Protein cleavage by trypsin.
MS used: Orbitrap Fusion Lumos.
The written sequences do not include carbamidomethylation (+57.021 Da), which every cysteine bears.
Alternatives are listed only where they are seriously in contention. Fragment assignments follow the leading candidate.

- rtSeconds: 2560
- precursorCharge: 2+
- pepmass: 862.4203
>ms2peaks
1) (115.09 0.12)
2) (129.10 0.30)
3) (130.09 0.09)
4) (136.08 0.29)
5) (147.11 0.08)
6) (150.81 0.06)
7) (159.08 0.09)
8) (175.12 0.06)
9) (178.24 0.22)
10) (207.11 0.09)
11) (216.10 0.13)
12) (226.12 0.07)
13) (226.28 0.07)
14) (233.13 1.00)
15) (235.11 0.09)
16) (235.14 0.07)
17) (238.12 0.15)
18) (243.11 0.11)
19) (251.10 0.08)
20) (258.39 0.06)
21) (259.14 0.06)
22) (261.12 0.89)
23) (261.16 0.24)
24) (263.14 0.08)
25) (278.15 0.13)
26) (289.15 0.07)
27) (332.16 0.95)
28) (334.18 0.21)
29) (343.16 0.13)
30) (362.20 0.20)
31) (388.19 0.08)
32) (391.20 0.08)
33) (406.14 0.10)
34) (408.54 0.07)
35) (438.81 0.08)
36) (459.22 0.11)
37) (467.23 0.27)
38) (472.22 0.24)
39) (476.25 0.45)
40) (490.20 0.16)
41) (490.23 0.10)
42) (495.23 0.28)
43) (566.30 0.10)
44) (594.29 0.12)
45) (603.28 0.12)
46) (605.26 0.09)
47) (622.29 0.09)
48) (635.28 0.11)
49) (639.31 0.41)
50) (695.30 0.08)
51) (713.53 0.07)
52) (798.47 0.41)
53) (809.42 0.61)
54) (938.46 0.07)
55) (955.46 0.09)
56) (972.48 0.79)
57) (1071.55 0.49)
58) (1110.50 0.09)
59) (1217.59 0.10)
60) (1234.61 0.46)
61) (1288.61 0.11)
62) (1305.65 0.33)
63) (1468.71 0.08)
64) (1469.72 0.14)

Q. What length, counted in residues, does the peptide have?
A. 15 residues in total.

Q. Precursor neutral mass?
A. First m/z − 1.00728, then × 2: 1722.826 Da.

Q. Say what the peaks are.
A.
y1 +K: 147.11
y2 +N: 261.16
y3 +T: 362.20
y4 +N: 476.25
y5 +Y: 639.31
y7 +GL: 809.42
y8 +Y: 972.48
y9 +V: 1071.55
y10 +Y: 1234.61
y11 +A: 1305.65
y12 +Y: 1468.71
b2 +GT: 159.08
b5 +PYA: 490.23
y1-H2O: 129.10
y1-NH3: 130.09
y4-NH3: 459.22
y5-NH3: 622.29
y8-NH3: 955.46
y10-NH3: 1217.59
y11-NH3: 1288.61
b3-H2O: 238.12
b5-H2O: 472.22
b6-H2O: 635.28
int YA-CO: 207.11
int NT: 216.10
int PY-CO: 233.13
int YA: 235.11
int YV-CO: 235.14
int PY: 261.12
int YV: 263.14
int PYA: 332.16
int AYV: 334.18
int LYN: 391.20
int PYAY: 495.23
int PYAYV: 594.29
immonium Y: 136.08
y12 isotope: 1469.72

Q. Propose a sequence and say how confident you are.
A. GTPYAYVYGLYNTNK, very strong, 99%